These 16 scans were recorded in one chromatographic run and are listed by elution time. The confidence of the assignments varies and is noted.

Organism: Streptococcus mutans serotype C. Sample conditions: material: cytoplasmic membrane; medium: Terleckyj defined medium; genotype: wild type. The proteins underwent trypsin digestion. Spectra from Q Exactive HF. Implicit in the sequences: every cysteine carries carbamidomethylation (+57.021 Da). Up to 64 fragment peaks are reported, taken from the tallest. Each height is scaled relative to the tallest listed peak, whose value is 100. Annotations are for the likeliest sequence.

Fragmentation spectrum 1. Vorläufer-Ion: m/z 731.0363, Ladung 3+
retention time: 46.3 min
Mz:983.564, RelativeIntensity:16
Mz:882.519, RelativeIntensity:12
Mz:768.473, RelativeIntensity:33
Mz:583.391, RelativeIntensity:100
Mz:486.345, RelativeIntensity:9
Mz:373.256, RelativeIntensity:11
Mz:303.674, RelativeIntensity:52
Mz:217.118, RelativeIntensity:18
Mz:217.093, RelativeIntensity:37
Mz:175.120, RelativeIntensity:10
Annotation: 583.391 (y5), 768.473 (y7), 983.564 (y9), 882.519 (y8), 373.256 (y3), 175.120 (y1), 486.345 (y4)
Rank 1: KSNNLGGFEGGM[Oxidation]TNGQPIVVR
Assignment confidence: fairly high, 90%
Other contenders: none
Chemical formula: C92H151N29O31S | Matched intensity: 64%

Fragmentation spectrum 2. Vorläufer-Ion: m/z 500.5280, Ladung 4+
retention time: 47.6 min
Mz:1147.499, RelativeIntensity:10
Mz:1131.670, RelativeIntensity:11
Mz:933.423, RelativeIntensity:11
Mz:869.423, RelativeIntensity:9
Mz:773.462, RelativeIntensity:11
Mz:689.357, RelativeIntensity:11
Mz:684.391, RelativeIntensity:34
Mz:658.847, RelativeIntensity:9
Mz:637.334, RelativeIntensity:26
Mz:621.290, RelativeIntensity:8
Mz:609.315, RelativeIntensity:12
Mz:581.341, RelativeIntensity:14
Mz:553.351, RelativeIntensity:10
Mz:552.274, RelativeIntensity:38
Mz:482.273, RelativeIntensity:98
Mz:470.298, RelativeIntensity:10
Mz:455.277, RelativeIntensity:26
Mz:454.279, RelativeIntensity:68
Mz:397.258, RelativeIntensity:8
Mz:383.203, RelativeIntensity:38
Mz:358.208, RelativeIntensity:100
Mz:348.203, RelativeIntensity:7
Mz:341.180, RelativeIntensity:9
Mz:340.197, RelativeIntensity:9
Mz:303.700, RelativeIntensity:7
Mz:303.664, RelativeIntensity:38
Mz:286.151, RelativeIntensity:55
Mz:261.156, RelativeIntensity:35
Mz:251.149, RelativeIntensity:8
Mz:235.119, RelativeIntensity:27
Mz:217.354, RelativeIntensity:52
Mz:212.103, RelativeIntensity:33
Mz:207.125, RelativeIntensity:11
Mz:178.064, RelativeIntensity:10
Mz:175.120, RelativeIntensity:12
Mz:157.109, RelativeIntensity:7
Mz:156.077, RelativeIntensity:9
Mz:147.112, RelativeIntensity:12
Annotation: 358.208 (y3), 482.273 (b4), 454.279 (a4), 286.151 (b2), 383.203 (b3), 552.274 (b9^2), 261.156 (y2), 212.103 (internal PN), 235.119 (internal PH), 581.341 (b5), 147.112 (y1), 207.125 (internal PH-CO), 340.197 (y3-H2O), 869.423 (b7), 341.180 (y3-NH3), 251.149 (internal HL), 348.203 (internal PHL)
Rank 1: REPVVCQPHLVLNVPNK
Assignment confidence: high, 99%
Other contenders: none
Chemical formula: C88H147N27O24S | Matched intensity: 63%

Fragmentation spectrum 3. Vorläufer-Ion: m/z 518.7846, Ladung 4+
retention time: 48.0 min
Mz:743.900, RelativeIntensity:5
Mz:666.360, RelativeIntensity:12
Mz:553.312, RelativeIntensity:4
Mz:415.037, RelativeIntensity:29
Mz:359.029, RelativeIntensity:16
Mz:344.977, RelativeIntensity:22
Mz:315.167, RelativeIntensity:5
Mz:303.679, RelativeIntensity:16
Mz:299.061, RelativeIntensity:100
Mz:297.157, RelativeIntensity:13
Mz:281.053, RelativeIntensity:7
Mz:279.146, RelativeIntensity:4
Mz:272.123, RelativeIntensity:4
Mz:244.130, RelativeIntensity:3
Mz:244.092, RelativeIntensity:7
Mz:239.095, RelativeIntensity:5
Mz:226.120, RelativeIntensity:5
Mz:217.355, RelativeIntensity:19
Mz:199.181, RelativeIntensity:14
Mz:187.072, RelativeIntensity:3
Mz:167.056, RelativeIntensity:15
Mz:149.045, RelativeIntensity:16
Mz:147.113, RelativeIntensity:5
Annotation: 666.360 (y12^2), 244.092 (b3), 147.113 (y1), 553.312 (y10^2), 187.072 (b2)
Rank 1: ADGVIIATPEHNHTITAALK
Assignment confidence: fairly high, 90%
Other contenders: none
Chemical formula: C91H150N26O29 | Matched intensity: 10%

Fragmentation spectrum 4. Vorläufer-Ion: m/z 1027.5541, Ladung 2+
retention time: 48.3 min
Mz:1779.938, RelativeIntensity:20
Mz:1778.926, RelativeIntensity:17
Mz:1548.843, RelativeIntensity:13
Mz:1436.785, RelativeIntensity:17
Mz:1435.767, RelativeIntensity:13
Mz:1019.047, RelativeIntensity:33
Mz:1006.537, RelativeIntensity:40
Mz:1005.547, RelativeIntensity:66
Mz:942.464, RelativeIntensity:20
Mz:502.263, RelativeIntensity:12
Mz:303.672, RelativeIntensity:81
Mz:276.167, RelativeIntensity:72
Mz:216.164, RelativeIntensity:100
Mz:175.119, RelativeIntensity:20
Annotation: 276.167 (y2), 1019.047 (precursor-NH3^2), 1779.938 (b16 iso1), 175.119 (y1), 942.464 (y8), 1778.926 (b16), 1548.843 (y13-NH3), 1435.767 (y12-NH3), 502.263 (y4)
Rank 1: TSQTALLQLRPNQTPETR
Assignment confidence: low, 60%
Other contenders: none

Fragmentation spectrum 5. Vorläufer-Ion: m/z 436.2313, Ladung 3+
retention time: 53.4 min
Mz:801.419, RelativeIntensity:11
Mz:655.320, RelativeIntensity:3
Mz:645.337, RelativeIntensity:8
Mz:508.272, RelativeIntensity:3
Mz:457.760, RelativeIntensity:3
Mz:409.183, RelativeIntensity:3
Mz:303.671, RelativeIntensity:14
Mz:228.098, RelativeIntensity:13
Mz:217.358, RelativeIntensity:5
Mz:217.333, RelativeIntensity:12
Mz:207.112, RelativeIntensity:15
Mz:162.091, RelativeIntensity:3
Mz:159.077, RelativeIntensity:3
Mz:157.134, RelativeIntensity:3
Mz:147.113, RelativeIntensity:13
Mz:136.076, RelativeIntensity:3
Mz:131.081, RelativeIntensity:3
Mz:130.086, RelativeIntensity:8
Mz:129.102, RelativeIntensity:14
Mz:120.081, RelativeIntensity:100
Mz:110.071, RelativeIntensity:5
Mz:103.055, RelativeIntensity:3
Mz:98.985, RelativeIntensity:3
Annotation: 120.081 (immonium F), 207.112 (a2), 129.102 (y1-H2O), 147.113 (y1), 801.419 (y7), 645.337 (y5), 130.086 (y1-NH3), 110.071 (immonium H), 457.760 (y8^2), 159.077 (internal SA), 131.081 (internal SA-CO), 508.272 (y4), 409.183 (internal GVHD)
Rank 1: FSSALGVHDFVK
Assignment confidence: fairly high, 90%
Other contenders: none
Chemical formula: C61H91N15O17 | Matched intensity: 76%

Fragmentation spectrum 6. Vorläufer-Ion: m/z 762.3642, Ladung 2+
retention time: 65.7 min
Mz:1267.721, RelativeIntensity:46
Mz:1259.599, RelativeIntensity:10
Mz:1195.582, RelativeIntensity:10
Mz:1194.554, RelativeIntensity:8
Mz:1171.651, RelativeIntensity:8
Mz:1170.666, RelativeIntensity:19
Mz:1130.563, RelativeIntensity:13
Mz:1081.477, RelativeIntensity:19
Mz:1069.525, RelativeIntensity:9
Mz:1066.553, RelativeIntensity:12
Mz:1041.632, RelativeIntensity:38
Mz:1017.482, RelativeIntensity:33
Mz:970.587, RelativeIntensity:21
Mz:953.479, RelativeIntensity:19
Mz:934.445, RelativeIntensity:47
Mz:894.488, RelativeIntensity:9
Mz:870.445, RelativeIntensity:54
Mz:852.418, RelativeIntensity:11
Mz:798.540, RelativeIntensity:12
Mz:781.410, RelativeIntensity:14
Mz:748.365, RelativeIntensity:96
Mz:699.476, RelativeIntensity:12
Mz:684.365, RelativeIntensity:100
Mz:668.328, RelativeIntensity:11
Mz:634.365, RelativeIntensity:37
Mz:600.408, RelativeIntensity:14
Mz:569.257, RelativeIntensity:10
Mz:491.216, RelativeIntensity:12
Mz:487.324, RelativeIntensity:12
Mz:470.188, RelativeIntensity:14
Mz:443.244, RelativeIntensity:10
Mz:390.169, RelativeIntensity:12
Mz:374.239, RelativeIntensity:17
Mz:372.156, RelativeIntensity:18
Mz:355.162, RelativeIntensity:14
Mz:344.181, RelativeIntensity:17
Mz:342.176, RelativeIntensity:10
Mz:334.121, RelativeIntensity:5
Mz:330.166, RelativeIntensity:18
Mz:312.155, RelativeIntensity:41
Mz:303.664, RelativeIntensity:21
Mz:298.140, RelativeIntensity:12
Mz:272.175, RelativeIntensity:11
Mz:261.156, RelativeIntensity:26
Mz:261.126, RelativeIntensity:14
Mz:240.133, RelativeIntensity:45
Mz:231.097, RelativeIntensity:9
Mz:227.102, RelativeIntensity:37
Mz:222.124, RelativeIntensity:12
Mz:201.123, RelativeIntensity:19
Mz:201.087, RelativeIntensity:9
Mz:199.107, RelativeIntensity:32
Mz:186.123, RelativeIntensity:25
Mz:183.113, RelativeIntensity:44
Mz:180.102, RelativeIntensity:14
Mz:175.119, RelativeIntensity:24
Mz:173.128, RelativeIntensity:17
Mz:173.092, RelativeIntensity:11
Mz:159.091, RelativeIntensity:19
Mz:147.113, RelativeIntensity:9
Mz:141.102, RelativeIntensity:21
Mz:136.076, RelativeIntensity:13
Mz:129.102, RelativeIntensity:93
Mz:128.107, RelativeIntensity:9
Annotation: 684.365 (y6-CH4SO), 748.365 (y6), 870.445 (y7-CH4SO), 934.445 (y7), 183.113 (b2-H2O), 312.155 (b3-H2O), 1017.482 (y8-CH4SO), 175.119 (y1), 201.123 (b2), 159.091 (immonium W), 1081.477 (y8), 330.166 (b3), 372.156 (internal ELM[Oxidation]-H2O), 344.181 (internal TEL), 173.128 (a2), 1130.563 (y9-CH4SO), 491.216 (internal TELM[Oxidation]), 390.169 (internal ELM[Oxidation]), 443.244 (b4), 1259.599 (y10-CH4SO), 1194.554 (y9)
Rank 1: VTELM[Oxidation]WPM[Oxidation]TVER
Assignment confidence: high, 99%
Other contenders: none
Chemical formula: C66H106N16O21S2 | Matched intensity: 44%

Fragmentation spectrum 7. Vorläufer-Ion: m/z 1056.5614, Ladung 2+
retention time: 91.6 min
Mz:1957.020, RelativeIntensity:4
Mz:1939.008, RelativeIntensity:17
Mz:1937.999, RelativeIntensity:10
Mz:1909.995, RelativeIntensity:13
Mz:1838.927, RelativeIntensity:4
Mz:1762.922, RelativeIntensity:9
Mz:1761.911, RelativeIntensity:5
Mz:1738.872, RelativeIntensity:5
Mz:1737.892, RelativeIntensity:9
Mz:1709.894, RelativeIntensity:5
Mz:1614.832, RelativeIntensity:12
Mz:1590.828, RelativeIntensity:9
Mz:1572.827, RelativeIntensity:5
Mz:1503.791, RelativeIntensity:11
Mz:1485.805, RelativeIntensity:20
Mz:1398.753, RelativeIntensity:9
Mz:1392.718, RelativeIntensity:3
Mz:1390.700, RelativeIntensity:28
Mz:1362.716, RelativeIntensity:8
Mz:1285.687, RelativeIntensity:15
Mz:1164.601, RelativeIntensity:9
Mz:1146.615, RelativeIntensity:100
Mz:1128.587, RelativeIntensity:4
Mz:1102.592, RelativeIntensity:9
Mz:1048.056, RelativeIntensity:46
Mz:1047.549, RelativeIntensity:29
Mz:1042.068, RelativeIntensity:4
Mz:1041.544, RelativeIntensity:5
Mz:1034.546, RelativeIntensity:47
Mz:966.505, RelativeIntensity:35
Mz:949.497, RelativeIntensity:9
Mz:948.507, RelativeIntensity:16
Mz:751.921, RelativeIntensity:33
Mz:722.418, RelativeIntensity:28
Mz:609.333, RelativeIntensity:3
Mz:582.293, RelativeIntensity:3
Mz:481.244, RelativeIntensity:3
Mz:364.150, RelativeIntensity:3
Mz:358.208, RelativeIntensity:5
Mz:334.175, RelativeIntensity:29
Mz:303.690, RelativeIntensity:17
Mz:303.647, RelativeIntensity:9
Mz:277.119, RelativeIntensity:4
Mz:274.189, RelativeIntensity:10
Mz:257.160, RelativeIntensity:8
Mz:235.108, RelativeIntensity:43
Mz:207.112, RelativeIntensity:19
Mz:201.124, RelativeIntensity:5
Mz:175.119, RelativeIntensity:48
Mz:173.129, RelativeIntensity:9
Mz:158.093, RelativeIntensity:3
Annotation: 1146.615 (y10), 175.119 (y1), 1048.056 (precursor-NH3^2), 235.108 (b2), 966.505 (b8), 751.921 (y13^2), 1047.549 (precursor-H2O^2), 334.175 (b3), 1390.700 (b12), 722.418 (y6), 1485.805 (y13-NH3), 207.112 (a2), 1939.008 (b17 iso1), 948.507 (y8), 1285.687 (y11-NH3), 1909.995 (a17), 1614.832 (y14-NH3), 1503.791 (b13), 274.189 (y2), 1937.999 (b17), 1164.601 (b10), 1590.828 (b14), 1737.892 (b15), 1762.922 (y15-NH3 iso1), 173.129 (internal SL-CO), 257.160 (y2-NH3), 1709.894 (a15), 358.208 (y3-NH3), 1761.911 (y15-NH3), 201.124 (internal SL), 1838.927 (b16), 277.119 (internal FE), 158.093 (y1-NH3), 609.333 (y5), 481.244 (b4), 364.150 (internal FES)
Rank 1: AYVFESLRPTPELSFTVR
Assignment confidence: high, 99%
Other contenders: none
Chemical formula: C98H150N24O28 | Matched intensity: 82%

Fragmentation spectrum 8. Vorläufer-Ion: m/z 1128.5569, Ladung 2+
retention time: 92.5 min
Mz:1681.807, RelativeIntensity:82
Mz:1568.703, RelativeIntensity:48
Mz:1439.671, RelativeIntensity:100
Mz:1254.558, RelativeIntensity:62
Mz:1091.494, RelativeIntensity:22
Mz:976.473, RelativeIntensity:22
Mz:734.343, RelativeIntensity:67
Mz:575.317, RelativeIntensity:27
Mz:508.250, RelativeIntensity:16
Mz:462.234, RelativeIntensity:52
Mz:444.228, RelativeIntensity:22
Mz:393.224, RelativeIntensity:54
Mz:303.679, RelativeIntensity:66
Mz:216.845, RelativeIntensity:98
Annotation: 1439.671 (y12), 1681.807 (y14), 734.343 (y6), 1254.558 (y10), 393.224 (y3), 462.234 (b4), 1568.703 (y13), 575.317 (b5), 1091.494 (y9), 444.228 (b4-H2O), 976.473 (y8), 508.250 (y4)
Rank 1: GFKEILEGKYDELPEDAFR
Assignment confidence: fairly high, 90%
Other contenders: none
Chemical formula: C103H154N24O33 | Matched intensity: 78%

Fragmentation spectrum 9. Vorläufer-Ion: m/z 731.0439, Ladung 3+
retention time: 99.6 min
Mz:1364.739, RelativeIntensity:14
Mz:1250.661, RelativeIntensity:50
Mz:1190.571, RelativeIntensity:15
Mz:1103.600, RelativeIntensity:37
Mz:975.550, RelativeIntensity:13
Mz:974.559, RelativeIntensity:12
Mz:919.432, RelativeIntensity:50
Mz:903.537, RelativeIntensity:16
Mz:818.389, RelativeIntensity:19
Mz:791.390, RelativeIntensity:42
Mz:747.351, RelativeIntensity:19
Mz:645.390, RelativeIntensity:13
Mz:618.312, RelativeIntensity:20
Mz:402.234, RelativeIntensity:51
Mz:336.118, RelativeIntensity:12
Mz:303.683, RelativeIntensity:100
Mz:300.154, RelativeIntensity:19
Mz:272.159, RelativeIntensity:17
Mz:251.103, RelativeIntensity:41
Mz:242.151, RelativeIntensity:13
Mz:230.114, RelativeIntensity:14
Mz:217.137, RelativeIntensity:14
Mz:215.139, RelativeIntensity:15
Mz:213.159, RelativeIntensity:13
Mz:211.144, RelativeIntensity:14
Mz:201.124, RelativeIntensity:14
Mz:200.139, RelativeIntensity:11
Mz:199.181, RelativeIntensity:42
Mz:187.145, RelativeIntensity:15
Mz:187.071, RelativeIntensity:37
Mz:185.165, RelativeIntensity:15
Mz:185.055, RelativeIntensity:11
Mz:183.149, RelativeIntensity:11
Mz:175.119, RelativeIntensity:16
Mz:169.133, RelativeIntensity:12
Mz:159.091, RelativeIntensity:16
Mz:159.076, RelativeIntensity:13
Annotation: 1250.661 (y11), 1103.600 (y10), 187.071 (b2), 300.154 (b3), 272.159 (a3), 175.119 (y1), 159.076 (a2), 974.559 (y9)
Rank 1: GELVDNEALFEALETGTVKR
Assignment confidence: fairly high, 90%
Other contenders: none
Chemical formula: C95H155N25O34 | Matched intensity: 23%

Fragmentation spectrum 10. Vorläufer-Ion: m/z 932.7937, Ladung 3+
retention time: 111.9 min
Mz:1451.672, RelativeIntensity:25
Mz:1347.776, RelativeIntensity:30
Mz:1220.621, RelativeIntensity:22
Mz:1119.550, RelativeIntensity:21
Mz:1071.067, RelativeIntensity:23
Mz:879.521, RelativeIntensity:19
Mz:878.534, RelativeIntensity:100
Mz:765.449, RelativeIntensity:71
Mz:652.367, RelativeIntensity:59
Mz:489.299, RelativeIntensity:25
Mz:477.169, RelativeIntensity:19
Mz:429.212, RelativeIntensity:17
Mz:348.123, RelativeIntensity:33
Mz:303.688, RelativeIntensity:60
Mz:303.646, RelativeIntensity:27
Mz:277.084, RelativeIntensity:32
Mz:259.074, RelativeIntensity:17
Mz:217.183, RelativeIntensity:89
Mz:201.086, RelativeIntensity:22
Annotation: 878.534 (y7), 765.449 (y6), 652.367 (y5), 348.123 (b3), 277.084 (internal EM[Oxidation]), 1347.776 (y11), 489.299 (y4), 201.086 (b2), 477.169 (b4), 259.074 (internal EM[Oxidation]-H2O)
Rank 1: AEM[Oxidation]EYQQSESHLQELVLLYTQLK
Assignment confidence: fairly high, 90%
Other contenders: none
Chemical formula: C123H194N30O42S | Matched intensity: 57%

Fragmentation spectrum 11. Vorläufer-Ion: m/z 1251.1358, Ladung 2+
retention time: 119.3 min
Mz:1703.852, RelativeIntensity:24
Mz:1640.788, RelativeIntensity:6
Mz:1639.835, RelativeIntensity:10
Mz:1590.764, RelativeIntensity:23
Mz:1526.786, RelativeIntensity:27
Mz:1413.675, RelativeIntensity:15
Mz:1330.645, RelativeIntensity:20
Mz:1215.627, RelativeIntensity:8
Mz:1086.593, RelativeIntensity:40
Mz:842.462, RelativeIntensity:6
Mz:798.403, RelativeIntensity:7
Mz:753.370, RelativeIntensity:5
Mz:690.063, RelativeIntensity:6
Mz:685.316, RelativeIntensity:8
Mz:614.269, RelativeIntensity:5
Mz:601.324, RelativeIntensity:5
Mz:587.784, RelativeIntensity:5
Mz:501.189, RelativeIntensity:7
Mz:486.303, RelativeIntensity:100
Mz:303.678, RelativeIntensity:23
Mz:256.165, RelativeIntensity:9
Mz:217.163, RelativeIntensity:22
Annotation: 486.303 (y4), 1086.593 (y10), 1703.852 (y15), 1590.764 (y14), 1330.645 (y12), 256.165 (b3), 1215.627 (y11), 685.316 (b7), 798.403 (b8), 842.462 (y8), 601.324 (y5)
Rank 1: ALAADQDIILM[Oxidation]DEPFGALDPITR
Assignment confidence: fairly high, 90%
Other contenders: none
Chemical formula: C110H177N27O37S | Matched intensity: 65%

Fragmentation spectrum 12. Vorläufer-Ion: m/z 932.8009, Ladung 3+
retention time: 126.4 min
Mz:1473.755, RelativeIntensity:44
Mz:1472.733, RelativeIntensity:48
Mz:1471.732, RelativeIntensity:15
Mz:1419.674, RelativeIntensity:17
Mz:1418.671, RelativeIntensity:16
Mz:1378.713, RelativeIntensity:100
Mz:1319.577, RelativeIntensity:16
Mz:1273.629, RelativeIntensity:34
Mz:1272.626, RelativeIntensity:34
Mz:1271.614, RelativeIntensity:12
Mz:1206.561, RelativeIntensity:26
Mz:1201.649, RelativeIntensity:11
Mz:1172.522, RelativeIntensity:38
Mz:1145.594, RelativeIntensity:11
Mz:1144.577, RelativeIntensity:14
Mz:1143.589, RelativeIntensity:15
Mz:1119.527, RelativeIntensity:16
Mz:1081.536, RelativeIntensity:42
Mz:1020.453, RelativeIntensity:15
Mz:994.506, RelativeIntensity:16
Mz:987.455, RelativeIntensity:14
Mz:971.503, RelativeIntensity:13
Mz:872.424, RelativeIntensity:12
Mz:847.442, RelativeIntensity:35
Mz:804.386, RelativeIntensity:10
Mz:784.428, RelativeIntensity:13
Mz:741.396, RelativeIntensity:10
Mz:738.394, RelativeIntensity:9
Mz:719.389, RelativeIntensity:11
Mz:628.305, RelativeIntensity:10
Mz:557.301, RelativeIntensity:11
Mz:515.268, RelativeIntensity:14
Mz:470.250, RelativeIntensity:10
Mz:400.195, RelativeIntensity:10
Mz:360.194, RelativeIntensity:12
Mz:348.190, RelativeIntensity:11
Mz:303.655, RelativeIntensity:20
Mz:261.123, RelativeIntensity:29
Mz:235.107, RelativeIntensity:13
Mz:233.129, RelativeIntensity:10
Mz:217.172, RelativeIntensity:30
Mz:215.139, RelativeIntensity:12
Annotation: 1378.713 (y14), 1081.536 (y11), 1172.522 (b10), 847.442 (y9), 1419.674 (b12 iso1), 1418.671 (b12), 994.506 (y10), 1319.577 (b11), 987.455 (b8), 360.194 (y7^2), 872.424 (b7), 348.190 (internal ISF), 719.389 (y7), 741.396 (b6), 400.195 (b3), 628.305 (b5)
Rank 1: YVHIDIMDGQFVPSISFGAGVVASMR
Assignment confidence: fairly high, 90%
Other contenders: none
Chemical formula: C126H194N32O36S2 | Matched intensity: 43%

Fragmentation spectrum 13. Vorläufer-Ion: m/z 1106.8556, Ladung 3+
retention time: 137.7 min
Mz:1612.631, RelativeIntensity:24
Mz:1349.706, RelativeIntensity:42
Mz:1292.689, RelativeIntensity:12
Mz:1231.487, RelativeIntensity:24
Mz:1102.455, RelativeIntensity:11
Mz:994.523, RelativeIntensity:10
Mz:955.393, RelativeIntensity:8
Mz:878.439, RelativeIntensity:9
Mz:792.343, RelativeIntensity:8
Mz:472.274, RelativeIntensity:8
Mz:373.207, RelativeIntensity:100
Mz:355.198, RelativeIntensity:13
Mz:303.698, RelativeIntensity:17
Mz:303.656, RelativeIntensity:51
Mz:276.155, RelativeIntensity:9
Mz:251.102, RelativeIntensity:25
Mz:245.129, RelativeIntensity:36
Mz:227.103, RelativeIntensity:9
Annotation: 373.207 (y3), 1349.706 (y13), 245.129 (internal PF), 251.102 (b2), 1612.631 (b12), 355.198 (y3-H2O), 1292.689 (y12), 994.523 (y8), 227.103 (internal PE), 276.155 (y2), 472.274 (y4)
Rank 1: SYMPEKYNCYFEPFIGGGALFFDLVPEK
Assignment confidence: fairly high, 90%
Other contenders: none
Chemical formula: C158H220N32O43S2 | Matched intensity: 69%

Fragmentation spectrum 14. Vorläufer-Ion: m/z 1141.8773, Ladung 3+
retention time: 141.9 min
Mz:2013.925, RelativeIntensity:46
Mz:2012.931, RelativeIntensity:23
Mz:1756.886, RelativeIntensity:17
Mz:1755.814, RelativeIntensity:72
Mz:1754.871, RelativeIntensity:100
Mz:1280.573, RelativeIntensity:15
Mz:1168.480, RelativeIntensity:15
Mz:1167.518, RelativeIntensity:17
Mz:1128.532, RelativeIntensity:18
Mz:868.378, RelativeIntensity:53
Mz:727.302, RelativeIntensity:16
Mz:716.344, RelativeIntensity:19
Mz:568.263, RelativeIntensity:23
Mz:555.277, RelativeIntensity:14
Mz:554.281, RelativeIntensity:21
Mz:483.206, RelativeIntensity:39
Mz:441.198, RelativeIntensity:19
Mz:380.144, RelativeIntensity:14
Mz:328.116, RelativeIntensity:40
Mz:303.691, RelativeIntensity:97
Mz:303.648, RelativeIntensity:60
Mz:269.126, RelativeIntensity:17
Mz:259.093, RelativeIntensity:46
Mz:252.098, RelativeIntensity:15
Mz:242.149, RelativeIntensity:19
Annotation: 1754.871 (y14), 868.378 (y6), 2013.925 (y16 iso1), 259.093 (internal EE), 328.116 (internal PDD), 483.206 (b4-NH3), 2012.931 (y16), 568.263 (y4), 554.281 (internal PDDLL), 441.198 (internal PDDL), 242.149 (b2), 1128.532 (y8), 1167.518 (b10-H2O), 727.302 (b6-H2O), 1168.480 (b10-NH3), 1280.573 (b11-H2O)
Rank 1: QLEEMNPDDLLIEEPSLESLFLHYYEEK
Assignment confidence: low, 60%
Other contenders: none

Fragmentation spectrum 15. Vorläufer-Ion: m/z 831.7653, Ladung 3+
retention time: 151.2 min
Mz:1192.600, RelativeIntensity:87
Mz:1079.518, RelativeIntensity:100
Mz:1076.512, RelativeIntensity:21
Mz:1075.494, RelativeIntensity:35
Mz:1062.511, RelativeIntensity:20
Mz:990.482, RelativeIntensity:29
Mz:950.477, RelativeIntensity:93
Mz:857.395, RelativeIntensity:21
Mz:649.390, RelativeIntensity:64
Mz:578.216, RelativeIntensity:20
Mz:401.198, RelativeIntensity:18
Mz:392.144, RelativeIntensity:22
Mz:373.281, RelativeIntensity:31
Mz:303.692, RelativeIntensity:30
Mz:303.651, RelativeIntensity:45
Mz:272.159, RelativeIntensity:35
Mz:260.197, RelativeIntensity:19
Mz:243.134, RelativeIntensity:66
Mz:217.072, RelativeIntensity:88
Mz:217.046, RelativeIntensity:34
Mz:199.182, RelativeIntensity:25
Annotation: 1079.518 (y9), 950.477 (y8), 1192.600 (y10), 243.134 (internal LE), 649.390 (y5), 272.159 (b3), 1075.494 (b11), 373.281 (y3), 990.482 (y18^2), 392.144 (internal DFE), 857.395 (b9), 1062.511 (y9-NH3), 260.197 (y2), 401.198 (b4)
Rank 1: SALELGGNDAFLILEDADFELLK
Assignment confidence: fairly high, 90%
Other contenders: none
Chemical formula: C113H177N25O38 | Matched intensity: 71%

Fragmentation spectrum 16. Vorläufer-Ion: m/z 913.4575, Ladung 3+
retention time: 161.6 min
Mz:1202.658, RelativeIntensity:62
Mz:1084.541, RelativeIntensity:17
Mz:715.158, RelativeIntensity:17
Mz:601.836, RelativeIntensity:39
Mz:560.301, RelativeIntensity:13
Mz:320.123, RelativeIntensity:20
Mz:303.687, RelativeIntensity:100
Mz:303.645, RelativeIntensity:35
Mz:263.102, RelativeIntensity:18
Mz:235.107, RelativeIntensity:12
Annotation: 1202.658 (y12), 601.836 (y12^2), 320.123 (b3), 263.102 (b2), 235.107 (a2)
Rank 1: DFGFFLEALEYGFPPHGGLALGLDR
Assignment confidence: low, 60%
Other contenders: none